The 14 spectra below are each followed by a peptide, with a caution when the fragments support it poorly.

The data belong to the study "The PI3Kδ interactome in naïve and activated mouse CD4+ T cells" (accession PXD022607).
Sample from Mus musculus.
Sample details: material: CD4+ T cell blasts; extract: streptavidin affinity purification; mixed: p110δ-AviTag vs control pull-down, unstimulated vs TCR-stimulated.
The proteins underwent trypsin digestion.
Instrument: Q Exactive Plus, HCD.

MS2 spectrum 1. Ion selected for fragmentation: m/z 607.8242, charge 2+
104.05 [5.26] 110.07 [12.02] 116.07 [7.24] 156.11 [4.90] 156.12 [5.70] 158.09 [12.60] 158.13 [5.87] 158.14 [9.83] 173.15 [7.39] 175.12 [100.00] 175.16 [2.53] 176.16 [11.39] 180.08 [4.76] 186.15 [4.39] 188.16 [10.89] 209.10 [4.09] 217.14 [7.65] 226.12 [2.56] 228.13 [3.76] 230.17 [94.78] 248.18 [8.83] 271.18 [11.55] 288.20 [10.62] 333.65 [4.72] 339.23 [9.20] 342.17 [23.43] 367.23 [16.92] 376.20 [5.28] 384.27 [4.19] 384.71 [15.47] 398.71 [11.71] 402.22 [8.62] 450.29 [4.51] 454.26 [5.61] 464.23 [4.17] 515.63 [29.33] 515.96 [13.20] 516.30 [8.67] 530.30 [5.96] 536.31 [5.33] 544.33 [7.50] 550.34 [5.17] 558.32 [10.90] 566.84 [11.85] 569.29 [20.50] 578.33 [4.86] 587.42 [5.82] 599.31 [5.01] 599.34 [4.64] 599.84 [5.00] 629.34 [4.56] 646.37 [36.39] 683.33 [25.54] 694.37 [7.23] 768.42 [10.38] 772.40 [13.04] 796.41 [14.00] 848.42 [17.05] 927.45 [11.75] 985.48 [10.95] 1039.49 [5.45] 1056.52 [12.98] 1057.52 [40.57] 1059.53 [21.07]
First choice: (tmt)-HSDNIMIR
Conf.: 0.99
Mods: a TMT 6/10/11-plex tag on the N-terminus
Order not shown by the fragments: none
Assigned peaks: y1 (175.12) | tag ion (230.17) | y5 (646.37) | b4 (683.33) | b4++ (342.17) | b3 (569.29) | y7 (848.42) | b1 (367.23) | b5 (796.41) | y1-NH3 (158.09) | immonium H (110.07) | b6 (927.45) | b5++ (398.71) | y2-NH3 (271.18) | y2 (288.20) | a5 (768.42) | a1 (339.23) | y3-NH3 (402.22) | b2 (454.26) | immonium M (104.05) | p-NH3++ (599.31) | b4-NH3++ (333.65) | y5-NH3 (629.34) | b6++ (464.23) | NI internal (228.13)

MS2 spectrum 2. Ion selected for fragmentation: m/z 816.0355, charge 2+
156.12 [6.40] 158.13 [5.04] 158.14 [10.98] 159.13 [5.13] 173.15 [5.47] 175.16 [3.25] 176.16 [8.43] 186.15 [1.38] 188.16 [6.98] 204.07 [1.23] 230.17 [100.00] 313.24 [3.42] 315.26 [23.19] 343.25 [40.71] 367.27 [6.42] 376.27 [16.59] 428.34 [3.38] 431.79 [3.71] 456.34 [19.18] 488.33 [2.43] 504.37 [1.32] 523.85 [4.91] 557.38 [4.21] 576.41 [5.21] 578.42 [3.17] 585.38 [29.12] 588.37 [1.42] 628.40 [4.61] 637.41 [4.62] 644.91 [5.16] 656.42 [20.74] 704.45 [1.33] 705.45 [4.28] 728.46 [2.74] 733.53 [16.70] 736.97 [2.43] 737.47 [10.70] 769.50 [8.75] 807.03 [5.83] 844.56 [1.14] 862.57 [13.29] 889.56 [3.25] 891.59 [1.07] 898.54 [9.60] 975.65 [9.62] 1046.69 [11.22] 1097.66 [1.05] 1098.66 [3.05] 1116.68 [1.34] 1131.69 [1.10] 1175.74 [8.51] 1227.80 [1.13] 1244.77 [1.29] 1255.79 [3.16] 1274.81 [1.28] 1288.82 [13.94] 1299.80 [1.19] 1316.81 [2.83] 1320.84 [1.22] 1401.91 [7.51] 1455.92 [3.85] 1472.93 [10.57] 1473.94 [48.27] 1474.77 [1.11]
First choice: (tmt)-LLEAIEK(tmt)K(tmt)
Conf.: 0.99
Mods: a TMT 6/10/11-plex tag on the N-terminus, a TMT 6/10/11-plex tag on K7 and a TMT 6/10/11-plex tag on K8
Order not shown by the fragments: none
Assigned peaks: tag ion (230.17) | b1 (343.25) | b3 (585.38) | a1 (315.26) | b4 (656.42) | b2 (456.34) | y2 (733.53) | y1 (376.27) | y7 (1288.82) | y3 (862.57) | y5 (1046.69) | y4 (975.65) | b6 (898.54) | b5 (769.50) | y6 (1175.74) | p-H2O++ (807.03) | y7++ (644.91) | y5++ (523.85) | b7++ (628.40) | a3 (557.38) | a2 (428.34) | b7 (1255.79) | y4++ (488.33) | y6++ (588.37) | y3-H2O (844.56) | a7 (1227.80)

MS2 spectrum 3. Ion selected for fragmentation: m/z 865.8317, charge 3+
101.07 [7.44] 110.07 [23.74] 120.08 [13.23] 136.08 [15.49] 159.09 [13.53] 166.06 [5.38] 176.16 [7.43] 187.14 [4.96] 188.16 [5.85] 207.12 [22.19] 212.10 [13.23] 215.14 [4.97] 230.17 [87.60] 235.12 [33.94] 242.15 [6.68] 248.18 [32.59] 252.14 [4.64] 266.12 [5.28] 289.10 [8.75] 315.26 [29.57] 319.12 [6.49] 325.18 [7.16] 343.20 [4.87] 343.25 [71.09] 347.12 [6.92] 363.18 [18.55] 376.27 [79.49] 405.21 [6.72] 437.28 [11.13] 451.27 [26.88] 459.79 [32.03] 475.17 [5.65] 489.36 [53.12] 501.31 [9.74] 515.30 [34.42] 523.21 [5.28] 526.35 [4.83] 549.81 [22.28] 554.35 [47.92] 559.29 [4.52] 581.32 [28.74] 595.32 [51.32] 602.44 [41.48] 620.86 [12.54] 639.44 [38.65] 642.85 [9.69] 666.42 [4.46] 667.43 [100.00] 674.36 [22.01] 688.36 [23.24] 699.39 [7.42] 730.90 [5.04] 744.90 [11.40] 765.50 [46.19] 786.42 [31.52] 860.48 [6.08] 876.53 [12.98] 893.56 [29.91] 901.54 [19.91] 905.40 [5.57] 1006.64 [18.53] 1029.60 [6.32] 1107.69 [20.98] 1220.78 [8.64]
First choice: (tmt)-LPNIPHQC(cam)WLTLQYLLK(tmt)
Conf.: 0.99
Mods: a TMT 6/10/11-plex tag on the N-terminus, carbamidomethylation on C8 and a TMT 6/10/11-plex tag on K17
Order not shown by the fragments: P2-N3, P5-H6
Assigned peaks: b4 (667.43) | tag ion (230.17) | y1 (376.27) | b1 (343.25) | y2 (489.36) | b8++ (595.32) | b3 (554.35) | y4 (765.50) | y3 (602.44) | a4 (639.44) | b7++ (515.30) | PH internal (235.12) | b11-H2O++ (786.42) | y5 (893.56) | a1 (315.26) | b6++ (451.27) | immonium H (110.07) | b9++ (688.36) | PH-CO internal (207.12) | y7 (1107.69) | b6 (901.54) | PHQ internal (363.18) | y6 (1006.64) | immonium Y (136.08) | immonium W (159.09) | PN internal (212.10) | y5-NH3 (876.53) | b10++ (744.90) | QC(cam) internal (289.10) | y8 (1220.78) | immonium Q (101.07) | PNI internal (325.18) | C(cam)W internal (347.12) | LQY internal (405.21) | LQ internal (242.15) | C(cam)W-CO internal (319.12) | b7 (1029.60) | QC(cam)W internal (475.17) | HQ internal (266.12) | PHQC(cam) internal (523.21) | LT internal (215.14) | LT-CO internal (187.14) | TLQ internal (343.20) | a3 (526.35) | PNIPH internal (559.29)

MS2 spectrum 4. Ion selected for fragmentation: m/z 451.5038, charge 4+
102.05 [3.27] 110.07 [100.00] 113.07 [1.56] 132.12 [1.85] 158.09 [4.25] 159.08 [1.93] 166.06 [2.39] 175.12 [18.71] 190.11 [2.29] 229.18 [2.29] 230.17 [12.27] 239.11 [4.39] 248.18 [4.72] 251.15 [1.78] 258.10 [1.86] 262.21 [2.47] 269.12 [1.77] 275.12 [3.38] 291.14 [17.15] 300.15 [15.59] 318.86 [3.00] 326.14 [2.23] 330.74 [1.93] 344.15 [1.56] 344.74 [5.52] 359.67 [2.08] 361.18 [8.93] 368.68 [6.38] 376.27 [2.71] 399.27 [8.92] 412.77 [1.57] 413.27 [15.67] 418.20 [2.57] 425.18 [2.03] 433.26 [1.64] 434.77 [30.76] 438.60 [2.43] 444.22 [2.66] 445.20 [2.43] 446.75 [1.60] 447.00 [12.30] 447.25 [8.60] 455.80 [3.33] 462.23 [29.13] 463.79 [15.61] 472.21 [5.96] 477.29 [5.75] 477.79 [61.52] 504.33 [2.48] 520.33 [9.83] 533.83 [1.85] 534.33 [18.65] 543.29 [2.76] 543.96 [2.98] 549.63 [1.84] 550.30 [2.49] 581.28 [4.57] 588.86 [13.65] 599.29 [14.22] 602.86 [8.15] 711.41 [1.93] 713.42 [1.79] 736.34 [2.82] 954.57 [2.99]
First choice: (tmt)-TK(tmt)HEIHHTGER
Conf.: 0.99
Mods: a TMT 6/10/11-plex tag on the N-terminus and a TMT 6/10/11-plex tag on K2
Order not shown by the fragments: T1-K2, G9-E10
Assigned peaks: immonium H (110.07) | b4++ (477.79) | y4 (462.23) | y1 (175.12) | b5++ (534.33) | y5-H2O++ (291.14) | b3++ (413.27) | y5++ (300.15) | y5 (599.29) | p-H2O++++ (447.00) | tag ion (230.17) | y3 (361.18) | p-NH3++++ (447.25) | b6++ (602.86) | y6++ (368.68) | b2++ (344.74) | y5-H2O (581.28) | HT internal (239.11) | y1-NH3 (158.09) | HH internal (275.12) | immonium E (102.05) | b4+++ (318.86) | b4 (954.57) | y6 (736.34) | y4-H2O (444.22) | y4-NH3 (445.20) | y6-H2O++ (359.67) | HTGE internal (425.18) | TG internal (159.08) | IH internal (251.15) | y3-NH3 (344.15)

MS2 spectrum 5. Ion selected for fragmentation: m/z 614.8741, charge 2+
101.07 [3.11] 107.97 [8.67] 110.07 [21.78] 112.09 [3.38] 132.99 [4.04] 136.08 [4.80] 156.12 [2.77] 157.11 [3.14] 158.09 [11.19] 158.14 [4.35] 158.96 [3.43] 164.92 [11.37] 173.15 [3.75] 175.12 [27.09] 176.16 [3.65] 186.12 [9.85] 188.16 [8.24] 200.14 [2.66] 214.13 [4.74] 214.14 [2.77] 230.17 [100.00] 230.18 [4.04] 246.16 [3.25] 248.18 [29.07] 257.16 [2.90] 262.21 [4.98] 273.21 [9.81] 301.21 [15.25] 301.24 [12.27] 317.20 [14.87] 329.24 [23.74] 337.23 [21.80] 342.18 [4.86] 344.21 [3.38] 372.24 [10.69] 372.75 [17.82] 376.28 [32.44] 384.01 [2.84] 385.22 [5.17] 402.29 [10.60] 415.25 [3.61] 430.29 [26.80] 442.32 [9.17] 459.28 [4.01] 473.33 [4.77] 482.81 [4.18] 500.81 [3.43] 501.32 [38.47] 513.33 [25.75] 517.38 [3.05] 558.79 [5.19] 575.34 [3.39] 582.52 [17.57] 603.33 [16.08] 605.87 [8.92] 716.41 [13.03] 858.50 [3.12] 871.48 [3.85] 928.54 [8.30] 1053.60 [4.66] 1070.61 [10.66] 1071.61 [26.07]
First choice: (tmt)-AASGSLHK(tmt)
Conf.: 0.98
Mods: a TMT 6/10/11-plex tag on the N-terminus and a TMT 6/10/11-plex tag on K8
Order not shown by the fragments: G4-S5
Assigned peaks: tag ion (230.17) | y1 (376.28) | y2 (513.33) | immonium H (110.07) | b5 (603.33) | b1 (301.21) | b6 (716.41) | b2 (372.24) | a1 (273.21) | p-H2O++ (605.87) | y7 (928.54) | b3 (459.28) | a5 (575.34)

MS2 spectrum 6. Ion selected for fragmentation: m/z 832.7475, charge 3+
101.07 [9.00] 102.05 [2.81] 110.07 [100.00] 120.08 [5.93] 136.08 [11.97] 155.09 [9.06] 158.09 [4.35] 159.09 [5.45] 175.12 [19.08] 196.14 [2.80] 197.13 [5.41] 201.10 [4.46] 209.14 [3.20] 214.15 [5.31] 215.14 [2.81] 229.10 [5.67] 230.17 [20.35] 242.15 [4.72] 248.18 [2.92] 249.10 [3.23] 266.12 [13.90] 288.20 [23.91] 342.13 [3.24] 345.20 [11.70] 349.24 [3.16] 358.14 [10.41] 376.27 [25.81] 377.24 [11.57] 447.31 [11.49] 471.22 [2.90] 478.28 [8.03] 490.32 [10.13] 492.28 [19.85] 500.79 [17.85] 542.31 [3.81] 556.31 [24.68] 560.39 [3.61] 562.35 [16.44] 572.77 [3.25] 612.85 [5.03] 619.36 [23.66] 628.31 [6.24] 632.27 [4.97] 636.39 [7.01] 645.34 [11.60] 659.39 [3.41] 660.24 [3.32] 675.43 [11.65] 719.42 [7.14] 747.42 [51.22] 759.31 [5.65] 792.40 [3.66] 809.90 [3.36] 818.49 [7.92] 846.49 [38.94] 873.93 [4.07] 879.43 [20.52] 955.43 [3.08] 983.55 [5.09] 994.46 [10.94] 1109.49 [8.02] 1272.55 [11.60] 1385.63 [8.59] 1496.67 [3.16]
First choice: (tmt)-FLEQVHQLYDDSFPMEIR
Conf.: 0.99
Mods: a TMT 6/10/11-plex tag on the N-terminus
Order not shown by the fragments: P14-E16
Assigned peaks: immonium H (110.07) | b4 (747.42) | b5 (846.49) | b7++ (556.31) | y2 (288.20) | b3 (619.36) | y7 (879.43) | tag ion (230.17) | b6++ (492.28) | y1 (175.12) | HQ internal (266.12) | immonium Y (136.08) | y5 (645.34) | y10 (1272.55) | b1 (377.24) | y8 (994.46) | PME internal (358.14) | b2 (490.32) | immonium Q (101.07) | y11 (1385.63) | y9 (1109.49) | a5 (818.49) | a4 (719.42) | y5-NH3 (628.31) | immonium F (120.08) | PM internal (229.10) | QL-CO internal (214.15) | b6 (983.55) | b8++ (612.85) | QL internal (242.15) | PM-CO internal (201.10) | y1-NH3 (158.09) | y6 (792.40) | y12-NH3 (1496.67) | a1 (349.24) | PMEI internal (471.22) | immonium E (102.05)

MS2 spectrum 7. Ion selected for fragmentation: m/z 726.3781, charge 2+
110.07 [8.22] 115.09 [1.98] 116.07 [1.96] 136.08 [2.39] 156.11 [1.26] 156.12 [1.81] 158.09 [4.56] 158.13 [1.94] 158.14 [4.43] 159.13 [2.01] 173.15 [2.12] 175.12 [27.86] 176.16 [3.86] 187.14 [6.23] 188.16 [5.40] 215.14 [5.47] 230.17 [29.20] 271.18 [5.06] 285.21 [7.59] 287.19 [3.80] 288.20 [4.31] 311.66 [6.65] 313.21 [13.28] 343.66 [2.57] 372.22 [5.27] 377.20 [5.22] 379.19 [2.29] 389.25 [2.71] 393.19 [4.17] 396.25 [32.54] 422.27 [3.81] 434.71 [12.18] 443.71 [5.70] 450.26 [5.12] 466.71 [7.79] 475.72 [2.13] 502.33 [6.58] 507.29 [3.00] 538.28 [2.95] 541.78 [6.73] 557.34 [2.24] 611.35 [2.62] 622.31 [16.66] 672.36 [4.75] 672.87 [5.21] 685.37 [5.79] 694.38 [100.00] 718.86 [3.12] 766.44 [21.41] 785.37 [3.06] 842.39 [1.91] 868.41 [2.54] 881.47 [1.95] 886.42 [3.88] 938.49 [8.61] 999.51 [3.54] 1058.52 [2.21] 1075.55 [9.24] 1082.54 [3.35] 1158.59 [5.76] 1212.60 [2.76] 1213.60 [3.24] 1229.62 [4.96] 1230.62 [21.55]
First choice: (tmt)-M(ox)HGDYTLTLR
Conf.: 0.99
Mods: a TMT 6/10/11-plex tag on the N-terminus and oxidation on M1
Order not shown by the fragments: Y5-T6
Assigned peaks: p-CH4SO++ (694.38) | tag ion (230.17) | y1 (175.12) | y6 (766.44) | b4-CH4SO (622.31) | y9 (1075.55) | y8 (938.49) | immonium H (110.07) | b6-H2O++ (466.71) | y4 (502.33) | y3-NH3 (372.22) | b1 (377.20) | b2-CH4SO (450.26) | y2-NH3 (271.18) | y1-NH3 (158.09) | y2 (288.20) | b6-CH4SO (886.42) | b7-CH4SO (999.51) | b5-CH4SO (785.37) | b3-CH4SO (507.29) | y9++ (538.28) | y3 (389.25) | immonium Y (136.08) | y9-NH3 (1058.52) | b6++ (475.72) | y7 (881.47)

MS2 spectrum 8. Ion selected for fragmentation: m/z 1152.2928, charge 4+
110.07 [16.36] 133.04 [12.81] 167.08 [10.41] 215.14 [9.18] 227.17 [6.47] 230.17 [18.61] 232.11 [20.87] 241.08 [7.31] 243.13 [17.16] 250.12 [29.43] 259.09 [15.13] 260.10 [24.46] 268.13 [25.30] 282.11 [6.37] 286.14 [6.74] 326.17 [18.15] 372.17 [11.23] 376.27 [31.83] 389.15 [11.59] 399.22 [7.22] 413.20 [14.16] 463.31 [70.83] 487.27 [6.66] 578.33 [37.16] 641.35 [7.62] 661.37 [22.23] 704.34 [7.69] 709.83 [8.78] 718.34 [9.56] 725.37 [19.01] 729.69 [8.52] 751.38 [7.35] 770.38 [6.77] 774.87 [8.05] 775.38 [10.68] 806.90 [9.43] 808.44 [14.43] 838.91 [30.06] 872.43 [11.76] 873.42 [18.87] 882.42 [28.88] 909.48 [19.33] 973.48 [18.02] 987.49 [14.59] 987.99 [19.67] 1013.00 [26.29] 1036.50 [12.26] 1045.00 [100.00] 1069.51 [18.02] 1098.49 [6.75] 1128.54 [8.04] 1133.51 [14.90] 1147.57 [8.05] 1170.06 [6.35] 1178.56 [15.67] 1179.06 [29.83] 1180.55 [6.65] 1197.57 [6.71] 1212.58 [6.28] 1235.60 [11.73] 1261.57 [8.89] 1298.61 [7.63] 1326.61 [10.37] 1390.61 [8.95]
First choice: (tmt)-QETYM(ox)EALSHLQSPLDPSTLLEEVC(cam)VEQC(cam)TFM(ox)DSK(tmt)
Conf.: 0.99
Mods: a TMT 6/10/11-plex tag on the N-terminus, oxidation on M5, carbamidomethylation on C25, carbamidomethylation on C29, oxidation on M32 and a TMT 6/10/11-plex tag on K35
Order not shown by the fragments: Q1-E2, T3-Y4, M5-A7, L8-S9, P14-L15, P17-V26
Assigned peaks: b16++ (1045.00) | y2 (463.31) | y3 (578.33) | y1 (376.27) | b12++ (838.91) | b19-NH3++ (1179.06) | b13++ (882.42) | PST-H2O internal (268.13) | VC(cam) internal (260.10) | y4-CH4SO (661.37) | VC(cam)-CO internal (232.11) | b15++ isotope (987.99) | y6-CH4SO (909.48) | y4 (725.37) | b13-H2O++ (873.42) | tag ion (230.17) | PLD internal (326.17) | y6 (973.48) | y7-CH4SO (1069.51) | LE internal (243.13) | immonium H (110.07) | b19-H2O++ (1178.56) | EE internal (259.09) | y7 (1133.51) | b15++ (987.49) | y5-CH4SO (808.44) | SPLD internal (413.20) | immonium C(cam) (133.04) | b16-NH3++ (1036.50) | y5 (872.43) | b20-NH3++ (1235.60) | EVC(cam) internal (389.15) | LEE internal (372.17) | b11++ isotope (775.38) | y9-CH4SO (1326.61) | b10++ (718.34) | TL internal (215.14) | y9 (1390.61) | y8 (1261.57) | b11++ (774.87) | b8-CH4SO (1147.57) | b9 (1298.61) | PSTLLE internal (641.35) | b4 (751.38) | EE-H2O internal (241.08) | PSTL internal (399.22) | b7 (1098.49) | PST internal (286.14) | y8-CH4SO (1197.57) | b2 (487.27) | LL internal (227.17)

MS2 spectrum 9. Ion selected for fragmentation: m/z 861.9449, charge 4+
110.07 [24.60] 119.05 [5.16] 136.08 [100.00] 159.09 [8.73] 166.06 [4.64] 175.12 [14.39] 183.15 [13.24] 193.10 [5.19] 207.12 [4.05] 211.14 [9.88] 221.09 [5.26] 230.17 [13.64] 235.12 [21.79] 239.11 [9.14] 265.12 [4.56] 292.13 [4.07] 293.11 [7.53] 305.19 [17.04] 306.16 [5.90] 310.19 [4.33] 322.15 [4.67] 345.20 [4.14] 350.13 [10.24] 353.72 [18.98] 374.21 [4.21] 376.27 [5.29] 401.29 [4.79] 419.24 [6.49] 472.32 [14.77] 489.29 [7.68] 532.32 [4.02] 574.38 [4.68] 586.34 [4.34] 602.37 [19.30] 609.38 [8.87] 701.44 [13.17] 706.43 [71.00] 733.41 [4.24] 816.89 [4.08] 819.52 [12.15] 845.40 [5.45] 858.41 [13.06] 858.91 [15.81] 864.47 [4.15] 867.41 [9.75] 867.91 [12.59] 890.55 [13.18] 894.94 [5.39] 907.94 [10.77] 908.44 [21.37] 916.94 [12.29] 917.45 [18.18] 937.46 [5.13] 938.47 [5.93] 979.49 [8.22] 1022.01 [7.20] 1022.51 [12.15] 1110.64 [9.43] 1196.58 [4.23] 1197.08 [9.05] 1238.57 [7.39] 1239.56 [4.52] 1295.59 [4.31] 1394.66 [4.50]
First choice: not identified

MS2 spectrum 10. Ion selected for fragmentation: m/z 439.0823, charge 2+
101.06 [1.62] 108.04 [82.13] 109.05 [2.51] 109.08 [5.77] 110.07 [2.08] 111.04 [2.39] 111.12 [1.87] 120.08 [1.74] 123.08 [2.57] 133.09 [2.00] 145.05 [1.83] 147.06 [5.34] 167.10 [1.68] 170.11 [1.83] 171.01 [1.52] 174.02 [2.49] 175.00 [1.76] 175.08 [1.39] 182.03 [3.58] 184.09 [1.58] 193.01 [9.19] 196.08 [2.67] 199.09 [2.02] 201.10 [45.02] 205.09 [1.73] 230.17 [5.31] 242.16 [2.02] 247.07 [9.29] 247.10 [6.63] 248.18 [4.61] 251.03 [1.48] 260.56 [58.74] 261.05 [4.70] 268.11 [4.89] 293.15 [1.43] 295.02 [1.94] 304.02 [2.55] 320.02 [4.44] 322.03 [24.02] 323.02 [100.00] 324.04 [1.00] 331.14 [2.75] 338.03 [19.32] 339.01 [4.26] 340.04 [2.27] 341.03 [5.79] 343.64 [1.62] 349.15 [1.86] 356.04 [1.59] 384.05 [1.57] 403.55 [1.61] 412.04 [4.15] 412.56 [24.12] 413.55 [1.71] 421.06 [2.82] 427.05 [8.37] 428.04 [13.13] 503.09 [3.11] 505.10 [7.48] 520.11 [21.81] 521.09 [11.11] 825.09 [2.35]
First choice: no peptide assigned

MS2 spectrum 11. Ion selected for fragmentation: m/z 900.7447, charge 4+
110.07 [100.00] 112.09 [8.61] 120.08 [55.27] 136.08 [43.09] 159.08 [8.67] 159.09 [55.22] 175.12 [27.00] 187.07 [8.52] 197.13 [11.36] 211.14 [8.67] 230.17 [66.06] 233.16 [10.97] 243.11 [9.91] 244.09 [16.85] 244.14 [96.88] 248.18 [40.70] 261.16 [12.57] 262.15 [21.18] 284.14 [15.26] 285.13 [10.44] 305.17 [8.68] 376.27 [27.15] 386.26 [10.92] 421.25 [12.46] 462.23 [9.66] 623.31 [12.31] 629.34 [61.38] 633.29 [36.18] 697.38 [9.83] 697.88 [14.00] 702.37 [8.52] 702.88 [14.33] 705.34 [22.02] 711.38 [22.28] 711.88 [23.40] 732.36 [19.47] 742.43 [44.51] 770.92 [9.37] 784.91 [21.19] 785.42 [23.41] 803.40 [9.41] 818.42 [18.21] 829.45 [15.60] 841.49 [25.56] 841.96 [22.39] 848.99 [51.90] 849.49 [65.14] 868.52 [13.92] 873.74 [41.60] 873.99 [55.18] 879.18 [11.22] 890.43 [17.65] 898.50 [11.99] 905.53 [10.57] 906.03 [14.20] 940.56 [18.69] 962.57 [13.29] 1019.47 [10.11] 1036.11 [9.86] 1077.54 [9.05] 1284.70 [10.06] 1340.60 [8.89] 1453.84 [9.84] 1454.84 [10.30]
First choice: none found

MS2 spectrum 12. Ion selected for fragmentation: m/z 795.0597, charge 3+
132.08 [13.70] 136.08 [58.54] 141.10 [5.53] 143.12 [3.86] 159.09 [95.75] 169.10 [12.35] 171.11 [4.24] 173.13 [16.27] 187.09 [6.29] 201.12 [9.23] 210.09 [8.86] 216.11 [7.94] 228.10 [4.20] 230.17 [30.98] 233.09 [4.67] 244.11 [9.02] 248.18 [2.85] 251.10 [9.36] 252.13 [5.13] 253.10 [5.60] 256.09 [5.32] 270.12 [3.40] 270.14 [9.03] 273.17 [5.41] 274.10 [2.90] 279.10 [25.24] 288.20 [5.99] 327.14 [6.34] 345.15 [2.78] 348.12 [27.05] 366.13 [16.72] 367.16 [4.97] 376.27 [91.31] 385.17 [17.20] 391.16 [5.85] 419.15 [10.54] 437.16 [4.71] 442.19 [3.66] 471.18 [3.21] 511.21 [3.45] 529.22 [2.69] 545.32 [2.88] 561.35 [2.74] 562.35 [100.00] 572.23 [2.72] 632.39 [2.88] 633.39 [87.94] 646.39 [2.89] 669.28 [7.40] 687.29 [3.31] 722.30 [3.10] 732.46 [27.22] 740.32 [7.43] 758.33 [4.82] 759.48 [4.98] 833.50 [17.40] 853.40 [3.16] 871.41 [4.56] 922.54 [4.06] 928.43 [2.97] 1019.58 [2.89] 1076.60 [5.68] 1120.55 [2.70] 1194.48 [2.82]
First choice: unidentified

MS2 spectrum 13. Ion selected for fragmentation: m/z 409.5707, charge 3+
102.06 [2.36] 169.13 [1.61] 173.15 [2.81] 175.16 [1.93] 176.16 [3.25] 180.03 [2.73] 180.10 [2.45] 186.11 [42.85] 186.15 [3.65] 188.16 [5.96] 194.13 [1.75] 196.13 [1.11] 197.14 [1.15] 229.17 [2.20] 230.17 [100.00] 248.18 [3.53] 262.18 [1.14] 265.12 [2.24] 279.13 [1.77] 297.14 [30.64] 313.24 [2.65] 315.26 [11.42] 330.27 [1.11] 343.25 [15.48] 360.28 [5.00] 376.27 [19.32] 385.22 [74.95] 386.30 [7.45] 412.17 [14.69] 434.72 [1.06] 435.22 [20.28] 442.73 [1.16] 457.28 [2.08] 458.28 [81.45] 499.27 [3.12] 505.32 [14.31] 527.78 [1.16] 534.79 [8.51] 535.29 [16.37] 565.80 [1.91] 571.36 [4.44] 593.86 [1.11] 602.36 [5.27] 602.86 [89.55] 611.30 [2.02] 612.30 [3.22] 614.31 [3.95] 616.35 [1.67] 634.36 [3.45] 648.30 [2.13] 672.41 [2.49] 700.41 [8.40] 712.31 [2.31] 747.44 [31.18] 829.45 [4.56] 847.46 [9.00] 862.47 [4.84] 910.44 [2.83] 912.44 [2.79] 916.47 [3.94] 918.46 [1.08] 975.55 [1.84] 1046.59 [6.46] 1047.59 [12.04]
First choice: no reliable match

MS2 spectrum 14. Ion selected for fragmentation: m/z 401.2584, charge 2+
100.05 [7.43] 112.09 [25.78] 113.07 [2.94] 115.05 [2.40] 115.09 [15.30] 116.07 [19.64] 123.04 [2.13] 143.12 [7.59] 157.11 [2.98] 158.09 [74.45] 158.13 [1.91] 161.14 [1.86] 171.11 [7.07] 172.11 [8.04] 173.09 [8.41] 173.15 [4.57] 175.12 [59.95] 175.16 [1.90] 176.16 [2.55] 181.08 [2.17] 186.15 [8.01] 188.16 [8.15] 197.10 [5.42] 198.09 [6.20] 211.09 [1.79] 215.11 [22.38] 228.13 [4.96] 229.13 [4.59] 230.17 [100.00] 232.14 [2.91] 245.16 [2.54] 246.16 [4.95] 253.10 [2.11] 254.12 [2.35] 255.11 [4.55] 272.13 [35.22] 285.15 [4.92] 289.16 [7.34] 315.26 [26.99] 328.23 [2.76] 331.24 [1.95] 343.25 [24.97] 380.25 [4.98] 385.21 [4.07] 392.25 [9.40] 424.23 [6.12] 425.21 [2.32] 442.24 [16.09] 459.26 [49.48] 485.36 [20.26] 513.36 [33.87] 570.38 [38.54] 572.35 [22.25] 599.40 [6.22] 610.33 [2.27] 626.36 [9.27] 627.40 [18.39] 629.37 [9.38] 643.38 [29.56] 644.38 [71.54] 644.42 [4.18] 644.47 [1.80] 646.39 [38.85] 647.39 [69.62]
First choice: unassigned